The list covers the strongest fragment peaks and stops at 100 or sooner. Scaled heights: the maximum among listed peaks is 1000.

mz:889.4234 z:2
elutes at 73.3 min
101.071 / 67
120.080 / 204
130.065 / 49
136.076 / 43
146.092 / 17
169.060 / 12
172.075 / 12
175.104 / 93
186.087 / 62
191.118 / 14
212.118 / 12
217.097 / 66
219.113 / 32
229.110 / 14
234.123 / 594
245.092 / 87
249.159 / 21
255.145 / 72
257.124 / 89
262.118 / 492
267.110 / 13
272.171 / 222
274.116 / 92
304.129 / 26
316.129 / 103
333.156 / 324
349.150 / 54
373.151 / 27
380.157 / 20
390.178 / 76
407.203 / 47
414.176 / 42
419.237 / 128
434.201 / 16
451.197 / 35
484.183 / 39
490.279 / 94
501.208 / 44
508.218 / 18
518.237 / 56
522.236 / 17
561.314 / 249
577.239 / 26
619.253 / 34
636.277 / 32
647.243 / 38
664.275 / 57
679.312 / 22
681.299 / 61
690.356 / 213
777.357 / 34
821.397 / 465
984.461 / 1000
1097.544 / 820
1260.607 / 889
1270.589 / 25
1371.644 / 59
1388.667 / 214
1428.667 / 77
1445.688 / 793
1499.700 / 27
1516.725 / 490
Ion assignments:
- y2, 272.171
- y3, 419.237
- y4, 490.279
- y5, 561.314
- y6, 690.356
- y7, 821.397
- y8, 984.461
- y9, 1097.544
- y10, 1260.607
- y11, 1388.667
- y12, 1445.688
- y13, 1516.725
- b2, 262.118
- b3, 333.156
- b4, 390.178
- b5, 518.237
- b6, 681.299
- y2-NH3, 255.145
- y11-NH3, 1371.644
- y12-NH3, 1428.667
- y13-NH3, 1499.700
- b2-NH3, 245.092
- b3-NH3, 316.129
- b4-NH3, 373.151
- b5-NH3, 501.208
- b6-NH3, 664.275
- b7-NH3, 777.357
- a2, 234.123
- int(GQ), 186.087
- int(FA-CO), 191.118
- int(FA), 219.113
- int(AGQ), 257.124
- int(GQY), 349.150
- immonium Q, 101.071
- immonium F, 120.080
- immonium Y, 136.076
Top hit: NFAGQYLYMEAAFPR [0.99]
PTMs: none | Molecular formula: C83H116N20O22S | Calculated mass: 1776.8294 Da | Precursor neutral mass: 1776.832 Da | Stretches of unproven order: N1-F2, P14-R15

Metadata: Species sampled: Acipenser baerii. The proteins had been digested by trypsin. The mass spectrometer used for acquisition was Orbitrap Exploris 480.